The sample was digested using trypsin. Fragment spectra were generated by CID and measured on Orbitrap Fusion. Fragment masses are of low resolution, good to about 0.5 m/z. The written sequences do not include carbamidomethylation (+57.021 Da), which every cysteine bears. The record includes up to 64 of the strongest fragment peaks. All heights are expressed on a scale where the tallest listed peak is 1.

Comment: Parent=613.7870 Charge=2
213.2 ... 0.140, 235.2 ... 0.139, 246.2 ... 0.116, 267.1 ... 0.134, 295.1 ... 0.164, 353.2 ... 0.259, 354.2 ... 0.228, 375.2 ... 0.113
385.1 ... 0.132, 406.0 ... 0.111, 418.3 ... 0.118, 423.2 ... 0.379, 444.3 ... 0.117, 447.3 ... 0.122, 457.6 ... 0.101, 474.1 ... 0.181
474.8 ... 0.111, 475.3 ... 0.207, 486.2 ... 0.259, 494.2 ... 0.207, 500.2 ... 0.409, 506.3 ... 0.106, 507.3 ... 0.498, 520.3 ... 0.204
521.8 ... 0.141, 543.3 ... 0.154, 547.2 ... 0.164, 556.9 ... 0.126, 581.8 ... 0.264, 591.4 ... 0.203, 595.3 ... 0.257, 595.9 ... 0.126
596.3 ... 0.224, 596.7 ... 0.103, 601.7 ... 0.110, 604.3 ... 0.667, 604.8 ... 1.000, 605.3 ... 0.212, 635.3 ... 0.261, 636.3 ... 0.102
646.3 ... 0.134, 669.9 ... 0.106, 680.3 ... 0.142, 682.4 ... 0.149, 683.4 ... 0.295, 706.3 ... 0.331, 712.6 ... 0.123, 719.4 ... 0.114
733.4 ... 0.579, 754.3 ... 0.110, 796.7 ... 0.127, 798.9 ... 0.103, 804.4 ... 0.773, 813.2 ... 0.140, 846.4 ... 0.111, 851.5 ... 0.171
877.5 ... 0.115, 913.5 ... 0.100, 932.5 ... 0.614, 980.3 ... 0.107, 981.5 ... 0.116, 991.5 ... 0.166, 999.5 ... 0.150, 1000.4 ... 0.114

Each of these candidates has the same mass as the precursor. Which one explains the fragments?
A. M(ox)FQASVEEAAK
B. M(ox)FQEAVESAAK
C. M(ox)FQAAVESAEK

A fits best.

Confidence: very high, 99%
Peak identities: 418.3: y4, 547.2: y5, 646.3: y6, 733.4: y7, 804.4: y8, 932.5: y9, 295.1: b2, 423.2: b3, 494.2: b4, 680.3: b6, 991.5: b9-H2O, 267.1: a2, 604.8: prec-H2O²⁺